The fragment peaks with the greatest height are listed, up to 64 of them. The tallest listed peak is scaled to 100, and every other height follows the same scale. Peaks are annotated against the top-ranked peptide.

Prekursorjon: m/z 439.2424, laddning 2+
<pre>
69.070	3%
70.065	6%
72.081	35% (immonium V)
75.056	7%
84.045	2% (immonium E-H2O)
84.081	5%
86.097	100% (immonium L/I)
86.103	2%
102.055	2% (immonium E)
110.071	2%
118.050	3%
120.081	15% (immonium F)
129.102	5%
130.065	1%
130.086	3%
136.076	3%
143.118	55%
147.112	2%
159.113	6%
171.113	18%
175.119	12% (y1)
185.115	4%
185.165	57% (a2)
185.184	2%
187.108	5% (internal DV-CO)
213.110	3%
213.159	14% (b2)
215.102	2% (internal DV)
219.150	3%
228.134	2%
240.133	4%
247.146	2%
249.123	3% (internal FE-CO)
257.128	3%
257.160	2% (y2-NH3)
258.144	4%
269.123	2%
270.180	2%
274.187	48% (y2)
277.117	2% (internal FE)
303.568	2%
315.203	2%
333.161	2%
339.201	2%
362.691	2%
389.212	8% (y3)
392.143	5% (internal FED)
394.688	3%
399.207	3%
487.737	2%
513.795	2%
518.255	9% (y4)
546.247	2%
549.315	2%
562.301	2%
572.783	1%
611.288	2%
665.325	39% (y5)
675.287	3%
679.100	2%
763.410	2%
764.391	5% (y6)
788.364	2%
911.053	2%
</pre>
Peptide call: IVFEDVR
Posterior probability: 99%
Modified residues: none; Monoisotopic mass: 876.4705 Da; Share of listed intensity explained: 66%; Bonds covered: 6 of 6; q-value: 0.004; Species: Bos taurus; Neutral mass: 876.470 Da; Cleavage: one end was not made by the enzyme

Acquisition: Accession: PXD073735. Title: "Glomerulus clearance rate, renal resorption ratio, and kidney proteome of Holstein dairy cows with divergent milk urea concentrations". The sample was sourced from Bos taurus. Sample details: strain: German Holstein; material: kidney cortex and medulla; medium: total mixed ration, 15% crude protein. The proteins had been digested by trypsin. Data were collected on Q Exactive HF.